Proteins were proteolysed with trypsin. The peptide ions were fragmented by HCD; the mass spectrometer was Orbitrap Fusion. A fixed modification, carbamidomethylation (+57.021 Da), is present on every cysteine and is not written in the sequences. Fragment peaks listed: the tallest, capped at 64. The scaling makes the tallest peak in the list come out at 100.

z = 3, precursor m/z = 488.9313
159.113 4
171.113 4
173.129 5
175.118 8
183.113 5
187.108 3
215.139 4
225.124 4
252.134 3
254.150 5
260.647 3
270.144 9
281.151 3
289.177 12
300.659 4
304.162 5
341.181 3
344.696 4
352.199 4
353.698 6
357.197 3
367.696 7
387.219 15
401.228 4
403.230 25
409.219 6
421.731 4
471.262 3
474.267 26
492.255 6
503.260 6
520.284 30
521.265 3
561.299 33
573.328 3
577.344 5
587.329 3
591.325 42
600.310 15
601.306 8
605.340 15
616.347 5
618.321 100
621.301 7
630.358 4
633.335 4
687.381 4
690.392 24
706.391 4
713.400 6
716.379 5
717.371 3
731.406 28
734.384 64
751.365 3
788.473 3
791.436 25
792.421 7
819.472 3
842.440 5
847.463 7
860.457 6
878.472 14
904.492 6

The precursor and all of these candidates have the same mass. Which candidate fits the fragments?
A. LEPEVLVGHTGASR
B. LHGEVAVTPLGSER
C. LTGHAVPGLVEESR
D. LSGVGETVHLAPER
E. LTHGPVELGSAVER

Choose E, LTHGPVELGSAVER. The counts of b and y ions that match are 1 for A, 7 for B, 3 for C, 2 for D and 17 for E.

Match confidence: almost certain, 99%
Ions assigned:
  618.321 y6
  734.384 b7
  561.299 y5
  731.406 y7
  474.267 y4
  403.230 y3
  605.340 b6
  600.310 y6-H2O
  175.118 y1
  847.463 b8
  367.696 b7²⁺
  409.219 b4
  713.400 y7-H2O
  904.492 b9
  860.457 y8
  716.379 b7-H2O
  842.440 y8-H2O
  304.162 y2
  577.344 a6
  254.150 internal GPV
  300.659 y6-H2O²⁺
  171.113 internal LG
  706.391 a7
  215.139 b2
  352.199 b3
  819.472 a8
  587.329 b6-H2O
  357.197 y7-H2O²⁺
  471.262 y9-H2O²⁺
  281.151 y5²⁺